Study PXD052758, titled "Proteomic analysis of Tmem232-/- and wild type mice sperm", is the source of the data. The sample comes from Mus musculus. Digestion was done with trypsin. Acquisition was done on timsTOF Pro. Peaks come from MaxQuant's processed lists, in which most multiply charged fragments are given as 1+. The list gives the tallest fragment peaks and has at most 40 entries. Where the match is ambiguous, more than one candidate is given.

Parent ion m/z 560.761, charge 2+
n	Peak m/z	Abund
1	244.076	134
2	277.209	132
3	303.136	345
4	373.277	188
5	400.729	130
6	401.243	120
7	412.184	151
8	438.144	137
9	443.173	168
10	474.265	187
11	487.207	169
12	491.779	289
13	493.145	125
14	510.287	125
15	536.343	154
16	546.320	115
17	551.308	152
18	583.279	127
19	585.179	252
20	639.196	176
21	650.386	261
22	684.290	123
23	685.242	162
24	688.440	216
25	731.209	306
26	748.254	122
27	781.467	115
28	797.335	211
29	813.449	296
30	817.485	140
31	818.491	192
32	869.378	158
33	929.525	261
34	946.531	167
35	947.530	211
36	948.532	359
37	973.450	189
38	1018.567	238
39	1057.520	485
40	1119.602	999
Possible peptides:
  M(ox)C(cam)YNYLIK	firm
Modifications: oxidation on M1 and carbamidomethylation on C2
Matched intensity: 19%
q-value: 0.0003
Protein match: Mucin-2 (Muc5b, E9Q5I3)
Taxon: Mus musculus
Precursor neutral mass: 1119.507 Da
Explained peaks: b5-NH3 = 731.209, y6 = 813.449, y5 = 650.386, b4 = 585.179, y3 = 373.277, y4 = 536.343, b2-CH4SO = 244.076